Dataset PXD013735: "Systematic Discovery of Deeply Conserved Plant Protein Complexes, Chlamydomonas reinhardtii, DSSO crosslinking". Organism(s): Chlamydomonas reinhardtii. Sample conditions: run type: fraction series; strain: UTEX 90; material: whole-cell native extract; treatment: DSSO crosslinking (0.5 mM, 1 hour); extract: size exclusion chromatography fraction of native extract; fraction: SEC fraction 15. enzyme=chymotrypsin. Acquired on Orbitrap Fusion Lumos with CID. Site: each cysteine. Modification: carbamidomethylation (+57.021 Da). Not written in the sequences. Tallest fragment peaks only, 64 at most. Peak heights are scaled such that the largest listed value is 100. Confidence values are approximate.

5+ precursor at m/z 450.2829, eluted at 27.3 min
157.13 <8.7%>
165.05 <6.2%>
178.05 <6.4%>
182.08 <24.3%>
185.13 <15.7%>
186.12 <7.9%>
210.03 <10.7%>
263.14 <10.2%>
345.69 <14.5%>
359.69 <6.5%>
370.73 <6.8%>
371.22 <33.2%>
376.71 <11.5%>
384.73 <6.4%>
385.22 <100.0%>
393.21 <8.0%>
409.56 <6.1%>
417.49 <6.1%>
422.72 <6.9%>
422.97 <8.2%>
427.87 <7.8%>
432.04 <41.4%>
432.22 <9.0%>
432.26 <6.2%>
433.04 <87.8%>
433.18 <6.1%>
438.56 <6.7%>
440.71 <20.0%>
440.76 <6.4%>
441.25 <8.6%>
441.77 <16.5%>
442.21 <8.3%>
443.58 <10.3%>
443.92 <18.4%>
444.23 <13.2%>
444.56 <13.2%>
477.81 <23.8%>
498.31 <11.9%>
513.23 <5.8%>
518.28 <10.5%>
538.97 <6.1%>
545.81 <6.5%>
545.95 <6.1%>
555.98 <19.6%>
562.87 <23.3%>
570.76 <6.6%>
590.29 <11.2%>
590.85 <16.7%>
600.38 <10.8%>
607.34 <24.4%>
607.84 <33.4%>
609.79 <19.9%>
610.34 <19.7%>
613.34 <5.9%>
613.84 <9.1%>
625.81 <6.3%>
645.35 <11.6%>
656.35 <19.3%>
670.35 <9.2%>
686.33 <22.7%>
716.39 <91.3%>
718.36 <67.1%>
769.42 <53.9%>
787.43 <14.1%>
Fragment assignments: 441.77 b7^2+, 477.81 y8^2+, 498.31 b8^2+, 562.87 y10^2+, 590.85 b10^2+
Ranked matches:
- RKVLRDNIQGITKPAIRRL - 90%
Chemical formula: C98H179N35O25 | Calculated monoisotopic mass: 2246.3811 Da | Error: -1.3 ppm | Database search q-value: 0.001 | Neutral mass: 2246.378 Da | Termini: one end was not made by the enzyme